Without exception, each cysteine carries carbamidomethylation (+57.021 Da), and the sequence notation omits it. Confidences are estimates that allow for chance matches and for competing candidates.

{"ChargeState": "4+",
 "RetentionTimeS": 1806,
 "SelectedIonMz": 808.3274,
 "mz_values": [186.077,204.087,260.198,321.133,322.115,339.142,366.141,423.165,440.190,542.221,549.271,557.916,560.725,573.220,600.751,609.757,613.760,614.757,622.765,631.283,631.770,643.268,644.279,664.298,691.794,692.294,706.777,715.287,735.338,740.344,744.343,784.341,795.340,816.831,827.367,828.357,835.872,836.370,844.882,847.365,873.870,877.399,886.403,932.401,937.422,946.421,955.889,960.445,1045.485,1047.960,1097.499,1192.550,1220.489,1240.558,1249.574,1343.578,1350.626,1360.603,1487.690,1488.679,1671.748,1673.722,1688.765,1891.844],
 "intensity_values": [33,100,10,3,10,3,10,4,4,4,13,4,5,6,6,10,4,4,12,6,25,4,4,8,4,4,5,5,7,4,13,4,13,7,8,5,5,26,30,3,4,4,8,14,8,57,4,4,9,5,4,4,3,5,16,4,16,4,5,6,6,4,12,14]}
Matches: {"SN[Glycan:HexNAc2Hex7]HTGFLHMDCEIK as its M+1 isotope": "90%"}
Mods: an N-glycan of composition HexNAc2Hex7 on N2
Assigned peaks: 186.077: oxonium HexNAc-H2O, 204.087: oxonium HexNAc, 260.198: y2, 321.133: b3-H2O, 322.115: b3-NH3, 339.142: b3, 366.141: oxonium HexHexNAc, 423.165: b4-NH3, 440.190: b4, 549.271: y4, 631.283: Y1 3+, 644.279: b6, 664.298: y5, 706.777: b12-NH3 2+, 715.287: b12 2+, 735.338: y12-H2O 2+, 740.344: b7-NH3, 744.343: y12 2+, 795.340: y6, 844.882: Y0 2+, 877.399: b8-NH3, 932.401: y7, 946.421: Y1 2+, 1045.485: y8, 1047.960: Y2 2+, 1192.550: y9, 1249.574: y10, 1350.626: y11, 1487.690: y12, 1688.765: Y0, 1891.844: Y1

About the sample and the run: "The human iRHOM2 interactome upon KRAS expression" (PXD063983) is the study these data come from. The sample was taken from Homo sapiens. Recorded for this sample: material: cells (anti-HA immunoprecipitate); genotype: HA-iRhom2 wild type; treatment: KRAS G12V expression; medium: DMEM high glucose with 10% FBS; extract: anti-HA pull-down, on-bead tryptic digest. The digesting enzyme was trypsin. MS/MS on Q Exactive, fragmentation by HCD.